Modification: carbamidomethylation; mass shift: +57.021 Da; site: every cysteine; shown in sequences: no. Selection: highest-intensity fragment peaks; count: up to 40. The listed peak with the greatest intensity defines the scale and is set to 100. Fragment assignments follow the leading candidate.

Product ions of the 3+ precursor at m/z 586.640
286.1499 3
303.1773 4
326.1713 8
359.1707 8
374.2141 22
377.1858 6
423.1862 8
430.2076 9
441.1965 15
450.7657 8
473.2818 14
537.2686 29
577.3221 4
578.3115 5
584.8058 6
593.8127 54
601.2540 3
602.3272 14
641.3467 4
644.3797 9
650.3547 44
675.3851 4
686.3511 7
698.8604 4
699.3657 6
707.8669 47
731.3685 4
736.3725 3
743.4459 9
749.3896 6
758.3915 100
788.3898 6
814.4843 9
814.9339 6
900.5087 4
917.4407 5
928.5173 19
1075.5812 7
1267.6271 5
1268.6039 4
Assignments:
mz,ion
303.18,y2
374.21,y3
473.28,y4
602.33,y5
731.37,y6
788.39,y7
917.44,y8
537.27,y9(2+)
593.81,y10(2+)
650.35,y11(2+)
707.87,y12(2+)
758.39,y13(2+)
814.93,y14(2+)
286.15,y2-NH3
584.81,y10-H2O(2+)
641.35,y11-H2O(2+)
698.86,y12-H2O(2+)
749.39,y13-H2O(2+)
326.17,b3-H2O
441.20,b4-H2O
1267.63,b11-H2O
1268.60,b11-NH3
699.37,y12-H2O(2+) isotope
Putative peptide: ELTDLLREGEEVAQR
Reliability: confident
Calculated mass: 1756.8955 Da; Matched intensity: 77%; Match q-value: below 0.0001; Protein: Uncharacterized protein (MXAN_3740, Q1D5Z9); Protein's organism: Myxococcus xanthus

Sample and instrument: The sample under study is from Myxococcus xanthus DK 1622. Sample conditions: strain: DK1622 background; material: cells. Digested with trypsin. These are HCD spectra acquired on Orbitrap Exploris 480.